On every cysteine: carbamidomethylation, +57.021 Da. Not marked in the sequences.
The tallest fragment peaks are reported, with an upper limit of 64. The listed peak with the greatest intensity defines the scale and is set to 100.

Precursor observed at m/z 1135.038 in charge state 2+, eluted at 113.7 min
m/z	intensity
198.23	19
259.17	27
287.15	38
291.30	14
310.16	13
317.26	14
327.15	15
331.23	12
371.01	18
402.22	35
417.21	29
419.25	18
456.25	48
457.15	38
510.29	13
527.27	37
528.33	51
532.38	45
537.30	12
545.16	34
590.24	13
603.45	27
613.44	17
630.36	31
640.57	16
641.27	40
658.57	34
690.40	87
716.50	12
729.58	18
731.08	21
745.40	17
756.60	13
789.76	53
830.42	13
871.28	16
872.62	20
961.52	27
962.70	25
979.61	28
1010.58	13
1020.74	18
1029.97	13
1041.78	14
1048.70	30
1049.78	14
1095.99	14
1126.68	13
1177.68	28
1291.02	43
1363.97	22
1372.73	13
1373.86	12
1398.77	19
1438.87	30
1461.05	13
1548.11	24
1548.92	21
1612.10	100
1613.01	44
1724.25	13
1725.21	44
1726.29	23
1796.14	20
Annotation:
b2-H2O 198.23
y3 291.30
a3 317.26
b3-H2O 327.15
y4 419.25
b4-H2O 456.25
b5-H2O 527.27
b5-NH3 528.33
y5 532.38
b5 545.16
y6 603.45
b6-H2O 640.57
b6 658.57
y7 690.40
b7 745.40
y8 789.76
b9-H2O 961.52
b9 979.61
y10 1048.70
y10+i 1049.78
y11 1177.68
y12 1291.02
y15 1612.10
y15+i 1613.01
y16 1725.21
y16+i 1726.29
y17 1796.14
Assignment: QSEEAISSM[Oxidation]LECVVSALQSGK
Reliability: 0.99
Molecular formula: C92H157N25O37S2 | Explained intensity: 56% | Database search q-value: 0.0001 | Source protein: DNA-binding protein HU (hup, Q9RZ89) | Position in protein: 53-73 | Protein's organism: Deinococcus radiodurans | Precursor neutral mass: 2268.061 Da

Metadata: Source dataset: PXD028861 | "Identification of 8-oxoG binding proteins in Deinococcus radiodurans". Taxon: Deinococcus radiodurans R1 = ATCC 13939 = DSM 20539. Conditions of this sample: strain: R1 (ATCC 13939); material: whole-cell lysate; genotype: wild type; treatment: 8-oxoG-modified RNA bait; medium: TGY; time: harvested at OD600 0.8; extract: RNA affinity pull-down eluate. Enzymatic digestion was performed using trypsin. Fragmentation | HCD. Expect fragment mass errors of up to 0.5 m/z.